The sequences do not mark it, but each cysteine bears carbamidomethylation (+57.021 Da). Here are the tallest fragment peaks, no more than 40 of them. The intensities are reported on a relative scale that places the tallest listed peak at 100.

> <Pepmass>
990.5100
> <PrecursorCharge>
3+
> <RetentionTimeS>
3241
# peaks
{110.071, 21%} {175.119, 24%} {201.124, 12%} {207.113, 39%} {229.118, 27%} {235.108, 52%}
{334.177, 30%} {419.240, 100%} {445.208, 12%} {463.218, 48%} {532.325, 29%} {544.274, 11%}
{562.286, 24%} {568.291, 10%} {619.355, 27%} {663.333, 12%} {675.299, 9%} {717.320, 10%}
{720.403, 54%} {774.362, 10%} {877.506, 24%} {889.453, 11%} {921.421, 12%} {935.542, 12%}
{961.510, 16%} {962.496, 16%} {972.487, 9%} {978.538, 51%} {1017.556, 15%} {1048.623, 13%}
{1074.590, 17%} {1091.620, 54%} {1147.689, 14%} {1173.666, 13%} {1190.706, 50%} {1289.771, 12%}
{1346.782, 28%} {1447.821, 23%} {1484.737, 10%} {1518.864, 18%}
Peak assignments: 175.119 y1, 419.240 y3, 532.325 y4, 619.355 y5, 720.403 y6, 978.538 y8, 1091.620 y9, 1346.782 y12, 1447.821 y13, 1518.864 y14, 235.108 b2, 334.177 b3, 463.218 b4, 562.286 b5, 663.333 b6, 921.421 b8, 961.510 y8-NH3, 1074.590 y9-NH3, 1173.666 y10-NH3, 445.208 b4-H2O, 544.274 b5-H2O, 774.362 b7-H2O, 207.113 a2, 201.124 int(VT), 229.118 int(VE)
Leading candidate: SFVEVTEEGTEATAATGVVITR[+0.9840]TSLPFR 90%
Modified residues: citrullination on R22
Monoisotopic mass: 2968.5029 Da
Mass error: +1.8 ppm
Explained intensity: 76%
Backbone bonds with an ion: 16 of 27
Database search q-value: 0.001
Measured neutral mass: 2968.508 Da
Order taken from the database: S1-F2, G9-A14, G17-V19, T21-R22, P26-F27

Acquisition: Organism(s): Bos taurus. Conditions of this sample: strain: Holstein; material: rumen epithelium. Proteolysis: trypsin. Tandem mass spectra were obtained on Q Exactive HF by means of HCD fragmentation.